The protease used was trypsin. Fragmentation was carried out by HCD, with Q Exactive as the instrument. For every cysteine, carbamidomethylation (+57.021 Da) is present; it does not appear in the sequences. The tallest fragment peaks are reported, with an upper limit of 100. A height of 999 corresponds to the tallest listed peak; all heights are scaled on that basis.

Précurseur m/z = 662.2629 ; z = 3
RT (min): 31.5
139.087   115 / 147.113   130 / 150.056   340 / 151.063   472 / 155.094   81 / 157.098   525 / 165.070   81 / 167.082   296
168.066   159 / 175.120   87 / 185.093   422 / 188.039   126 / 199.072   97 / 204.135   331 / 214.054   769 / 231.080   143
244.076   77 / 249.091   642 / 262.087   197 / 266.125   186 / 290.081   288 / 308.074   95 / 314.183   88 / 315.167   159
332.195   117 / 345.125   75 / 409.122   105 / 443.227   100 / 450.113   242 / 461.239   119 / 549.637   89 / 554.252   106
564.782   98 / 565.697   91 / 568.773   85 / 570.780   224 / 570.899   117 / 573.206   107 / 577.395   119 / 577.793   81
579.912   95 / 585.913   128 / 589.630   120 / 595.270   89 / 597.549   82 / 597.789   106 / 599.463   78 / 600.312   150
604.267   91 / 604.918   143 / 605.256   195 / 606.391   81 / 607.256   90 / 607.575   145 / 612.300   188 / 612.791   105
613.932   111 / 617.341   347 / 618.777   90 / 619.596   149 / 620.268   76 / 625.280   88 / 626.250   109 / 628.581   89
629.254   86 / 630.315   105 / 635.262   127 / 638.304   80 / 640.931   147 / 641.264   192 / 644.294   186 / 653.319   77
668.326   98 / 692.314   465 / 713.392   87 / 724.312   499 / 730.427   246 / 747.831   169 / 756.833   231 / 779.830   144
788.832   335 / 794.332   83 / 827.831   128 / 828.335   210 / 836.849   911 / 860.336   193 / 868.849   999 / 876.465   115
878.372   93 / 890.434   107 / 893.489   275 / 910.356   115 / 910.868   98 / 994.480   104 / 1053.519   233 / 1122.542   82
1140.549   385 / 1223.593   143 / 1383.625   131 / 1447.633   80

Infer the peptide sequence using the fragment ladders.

The precursor, m/z 662.2629 with charge state 3+, has neutral mass 1983.767 Da.

For the y series, read from the C-terminus and start from water plus a proton (19.018):
y1 147.113: +128.095 = K
y2 204.135: +57.022 = G
y3 332.195: +128.060 = Q
y4 461.239: +129.044 = E
y5 617.341: +156.102 = R
y6 730.427: +113.086 = L/I
y7 893.489: +163.062 = Y
y8 1053.519: +160.030 = C(+57.02)
y9 1140.549: +87.030 = S
y11 1447.633: +307.084 = a gap that may be C(+57.02) + F, or C(+57.02) + M(+15.99) (this step gives no order)
From the final y ion to the whole peptide (MH+): 537.14 = a gap, not read here

The b ions, taken from the N-terminus, build up from a proton (1.007):
b2 249.091: +248.084 = a gap that may be M(+15.99) + T (this step gives no order)
b3 409.122: +160.031 = C(+57.02)

The complement of y 1447.633 lies 129.03 from b 409.122: E

These steps get as far as [gap 248.084]CE[gap 307.084]SCYLREQGK, leaving the gaps open. L = Leu or Ile.

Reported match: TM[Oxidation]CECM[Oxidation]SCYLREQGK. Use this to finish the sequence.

248.084 = TM[Oxidation] (calculated 248.083)
307.084 = C[Carbamidomethyl]M[Oxidation] (calculated 307.066)
The peptide's calculated mass is 1983.762 Da.

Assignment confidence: almost certain, 99%
Ions assigned: {"147.113": "y1", "204.135": "y2", "332.195": "y3", "461.239": "y4", "617.341": "y5", "730.427": "y6", "893.489": "y7", "1053.519": "y8", "1140.549": "y9", "570.780": "y9^2", "644.294": "y10^2", "1447.633": "y11", "724.312": "y11^2", "788.832": "y12^2", "868.849": "y13^2", "628.581": "y14^3", "249.091": "b2", "409.122": "b3", "314.183": "y3-18", "315.167": "y3-17", "443.227": "y4-18", "600.312": "y5-17", "713.392": "y6-17", "876.465": "y7-17", "1122.542": "y9-18", "1223.593": "y10-64", "612.300": "y10-64^2", "1383.625": "y11-64", "692.314": "y11-64^2", "756.833": "y12-64^2", "779.830": "y12-18^2", "836.849": "y13-64^2", "860.336": "y13-17^2", "185.093": "b2-64", "231.080": "b2-18", "345.125": "b3-64", "640.931": "precursor-64^3", "450.113": "internal CEC", "641.264": "precursor-64^3 iso1"}